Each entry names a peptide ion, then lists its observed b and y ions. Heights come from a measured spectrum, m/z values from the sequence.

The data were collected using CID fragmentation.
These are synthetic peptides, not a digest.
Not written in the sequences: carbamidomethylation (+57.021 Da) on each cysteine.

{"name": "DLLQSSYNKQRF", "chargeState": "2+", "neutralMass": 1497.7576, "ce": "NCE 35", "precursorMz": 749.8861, "Mz": [229.118, 322.187, 342.202, 428.227, 450.246, 470.261, 471.743, 515.259, 525.267, 557.293, 578.341, 579.289, 589.296, 635.831, 644.325, 667.347, 692.373, 692.384, 807.388, 855.447, 921.431, 942.479, 1029.511, 1049.526, 1157.570, 1177.585, 1270.654], "intensity": [10, 11, 10, 1, 21, 4, 1, 6, 1, 4, 17, 25, 1, 75, 3, 40, 100, 100, 2, 25, 3, 47, 97, 2, 37, 7, 6], "ann": ["b2", "y2", "b3", "y6++", "y3", "b4", "y7++", "y8++", "b9++", "b5", "y4", "y9++", "b10++", "y10++", "b6", "b11++", "y11++", "y5", "b7", "y6", "b8", "y7", "y8", "b9", "y9", "b10", "y10"]}

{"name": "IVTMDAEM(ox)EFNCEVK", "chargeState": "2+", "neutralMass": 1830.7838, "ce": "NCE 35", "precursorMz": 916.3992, "Mz": [314.207, 375.224, 445.248, 463.208, 535.254, 560.275, 601.247, 631.312, 636.765, 649.297, 694.279, 760.355, 796.366, 810.323, 859.857, 907.390, 925.408, 1036.433, 1072.444, 1183.501, 1201.486, 1272.524, 1297.544, 1387.550, 1457.575, 1518.591, 1586.617, 1619.639, 1685.686, 1718.707], "intensity": [5, 6, 3, 1, 30, 10, 1, 7, 3, 55, 5, 26, 39, 100, 7, 43, 29, 20, 46, 30, 42, 39, 22, 33, 12, 11, 9, 12, 27, 1], "ann": ["b3", "y3", "b4", "y7++", "y4", "b5", "y9++", "b6", "y10++", "y5", "y11++", "b7", "y6", "y13++", "y14++", "b8", "y7", "b9", "y8", "b10", "y9", "y10", "b11", "y11", "b12", "y12", "b13", "y13", "b14", "y14"]}

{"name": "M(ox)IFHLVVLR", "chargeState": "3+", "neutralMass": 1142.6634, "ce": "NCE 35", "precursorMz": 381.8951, "Mz": [144.605, 175.119, 194.139, 243.674, 261.127, 273.131, 288.203, 300.216, 329.673, 368.745, 379.207, 387.271, 408.195, 428.741, 442.279, 485.283, 486.340, 498.821, 545.254, 599.424, 658.338, 736.483, 757.407, 856.475, 883.551], "intensity": [1, 4, 4, 3, 6, 2, 15, 10, 7, 8, 1, 46, 2, 2, 100, 1, 19, 18, 9, 6, 5, 1, 2, 1, 1], "ann": ["y2++", "y1", "y3++", "y4++", "b2", "b4++", "y2", "y5++", "b5++", "y6++", "b6++", "y3", "b3", "b7++", "y7++", "b8++", "y4", "y8++", "b4", "y5", "b5", "y6", "b6", "b7", "y7"]}